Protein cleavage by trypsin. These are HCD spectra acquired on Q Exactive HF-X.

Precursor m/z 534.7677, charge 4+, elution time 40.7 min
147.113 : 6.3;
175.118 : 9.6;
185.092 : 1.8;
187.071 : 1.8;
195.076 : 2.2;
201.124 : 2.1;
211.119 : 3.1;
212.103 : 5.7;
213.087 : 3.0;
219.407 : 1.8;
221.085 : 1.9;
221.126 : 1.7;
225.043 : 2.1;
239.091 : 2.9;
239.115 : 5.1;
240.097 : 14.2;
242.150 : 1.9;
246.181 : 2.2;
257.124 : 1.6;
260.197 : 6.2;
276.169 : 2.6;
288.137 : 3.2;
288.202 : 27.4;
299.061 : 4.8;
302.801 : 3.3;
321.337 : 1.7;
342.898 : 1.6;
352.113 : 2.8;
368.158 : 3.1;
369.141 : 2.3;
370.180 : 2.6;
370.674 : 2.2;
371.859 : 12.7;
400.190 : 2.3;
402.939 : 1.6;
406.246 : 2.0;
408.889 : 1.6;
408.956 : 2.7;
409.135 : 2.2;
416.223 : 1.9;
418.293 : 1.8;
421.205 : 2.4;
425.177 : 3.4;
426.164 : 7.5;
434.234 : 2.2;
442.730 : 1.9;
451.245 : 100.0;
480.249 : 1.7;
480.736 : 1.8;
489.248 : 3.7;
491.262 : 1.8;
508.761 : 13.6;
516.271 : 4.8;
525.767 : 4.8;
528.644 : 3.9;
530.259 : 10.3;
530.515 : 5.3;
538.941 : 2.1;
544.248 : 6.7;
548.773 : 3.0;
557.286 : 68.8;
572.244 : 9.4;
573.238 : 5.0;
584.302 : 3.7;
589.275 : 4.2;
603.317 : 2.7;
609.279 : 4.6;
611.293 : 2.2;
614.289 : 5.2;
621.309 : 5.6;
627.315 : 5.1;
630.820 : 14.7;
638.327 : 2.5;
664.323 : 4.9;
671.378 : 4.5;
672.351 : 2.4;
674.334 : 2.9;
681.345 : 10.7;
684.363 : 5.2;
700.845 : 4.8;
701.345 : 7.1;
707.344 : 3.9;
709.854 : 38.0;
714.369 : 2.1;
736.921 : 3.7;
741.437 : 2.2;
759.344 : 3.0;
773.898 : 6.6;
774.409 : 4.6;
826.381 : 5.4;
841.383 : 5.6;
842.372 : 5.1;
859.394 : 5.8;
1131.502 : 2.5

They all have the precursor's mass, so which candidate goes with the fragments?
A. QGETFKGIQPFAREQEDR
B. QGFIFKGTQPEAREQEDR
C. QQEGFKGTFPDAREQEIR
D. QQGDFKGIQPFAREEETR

Selected: C, QQEGFKGTFPDAREQEIR.

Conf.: 99%
Identified fragments: 175.118 = y1+, 288.202 = y2+, 451.245 = y7++, 508.761 = y8++, 557.286 = y9++, 371.859 = y9+++, 630.820 = y10++, 681.345 = y11++, 709.854 = y12++, 773.898 = y13++, 516.271 = y13+++, 584.302 = y15+++, 627.315 = y16+++, 257.124 = b2+, 442.730 = y7-NH3++, 548.773 = y9-NH3++, 700.845 = y12-H2O++, 701.345 = y12-NH3++, 239.115 = b2-H2O+, 240.097 = b2-NH3+, 368.158 = b3-H2O+, 369.141 = b3-NH3+, 425.177 = b4-H2O+, 426.164 = b4-NH3+, 572.244 = b5-H2O+, 859.394 = b8-NH3+, 609.279 = b11-H2O++, 530.259 = precursor-H2O++++, 530.515 = precursor-NH3++++, 185.092 = internal-PD-CO, 187.071 = internal-EG, 213.087 = internal-PD, 276.169 = internal-FK